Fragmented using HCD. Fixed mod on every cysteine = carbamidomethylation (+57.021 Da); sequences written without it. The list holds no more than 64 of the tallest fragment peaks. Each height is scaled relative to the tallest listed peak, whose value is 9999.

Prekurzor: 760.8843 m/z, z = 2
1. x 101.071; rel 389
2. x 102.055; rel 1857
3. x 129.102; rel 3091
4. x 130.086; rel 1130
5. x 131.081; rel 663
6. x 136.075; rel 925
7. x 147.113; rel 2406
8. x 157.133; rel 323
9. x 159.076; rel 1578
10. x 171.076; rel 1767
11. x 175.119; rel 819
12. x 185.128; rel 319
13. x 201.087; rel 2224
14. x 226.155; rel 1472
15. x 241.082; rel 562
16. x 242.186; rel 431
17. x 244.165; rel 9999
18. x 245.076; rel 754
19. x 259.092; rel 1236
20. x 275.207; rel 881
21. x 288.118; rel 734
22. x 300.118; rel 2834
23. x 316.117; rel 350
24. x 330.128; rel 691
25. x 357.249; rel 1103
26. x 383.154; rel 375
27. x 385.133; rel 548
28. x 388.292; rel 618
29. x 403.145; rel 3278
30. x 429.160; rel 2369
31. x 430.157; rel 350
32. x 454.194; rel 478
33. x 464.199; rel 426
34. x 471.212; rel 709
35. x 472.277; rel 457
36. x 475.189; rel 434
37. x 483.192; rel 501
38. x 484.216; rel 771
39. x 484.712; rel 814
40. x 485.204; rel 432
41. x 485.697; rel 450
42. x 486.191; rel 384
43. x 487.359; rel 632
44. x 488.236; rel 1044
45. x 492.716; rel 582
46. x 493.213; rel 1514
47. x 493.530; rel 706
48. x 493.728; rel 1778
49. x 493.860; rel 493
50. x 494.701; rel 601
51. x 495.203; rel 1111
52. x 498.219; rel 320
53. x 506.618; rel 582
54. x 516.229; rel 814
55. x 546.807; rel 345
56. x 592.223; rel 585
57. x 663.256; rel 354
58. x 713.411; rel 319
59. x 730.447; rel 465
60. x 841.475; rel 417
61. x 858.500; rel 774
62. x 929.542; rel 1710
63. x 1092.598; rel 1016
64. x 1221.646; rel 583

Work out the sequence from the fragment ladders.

The neutral mass is 1519.754 Da for the 2+ precursor at m/z 760.8843.

y series | from C-terminus | start H2O + H+ (19.018):
y1 147.113: +128.095 = K
y2 275.207: +128.094 = K
y3 388.292: +113.085 = L/I
y4 487.359: +99.067 = V
y6 730.447: +243.088 = possibly D + Q, or E + N, or G + W (order not shown)
y7 858.500: +128.053 = Q
y8 929.542: +71.042 = A
y9 1092.598: +163.056 = Y
y10 1221.646: +129.048 = E
How far from the last y ion to MH+? 299.12 = a gap of unknown composition

b ladder (N-terminus first), start = proton (1.007):
b? 171.076: +170.069 = a gap of unknown composition
b? 300.118: +129.042 = E
b? 429.160: +129.042 = E
b? 592.223: +163.063 = Y
b? 663.256: +71.033 = A

The steps fix [170.069 Da]EEYAQ[243.088 Da]VLKK, where a mass stands for residues that they leave open. Leu and Ile weigh the same, so both are written L.

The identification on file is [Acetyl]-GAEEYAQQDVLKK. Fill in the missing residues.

[Acetyl]-GA accounts for the 170.069 gap (calc. 170.069).
QD accounts for the 243.088 gap (calc. 243.086).
Calculated mass 1519.752 Da; observed 1519.754 Da.

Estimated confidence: near certain
Identified fragments: 101.071 -> imm. Q | 102.055 -> imm. E | 129.102 -> y1-H2O | 130.086 -> y1-NH3 | 136.075 -> imm. Y | 147.113 -> y1 | 171.076 -> b2 | 275.207 -> y2 | 300.118 -> b3 | 330.128 -> internal-AEE | 388.292 -> y3 | 429.160 -> b4 | 487.359 -> y4 | 546.807 -> y9^2 | 592.223 -> b5 | 663.256 -> b6 | 713.411 -> y6-NH3 | 730.447 -> y6 | 841.475 -> y7-NH3 | 858.500 -> y7 | 929.542 -> y8 | 1092.598 -> y9 | 1221.646 -> y10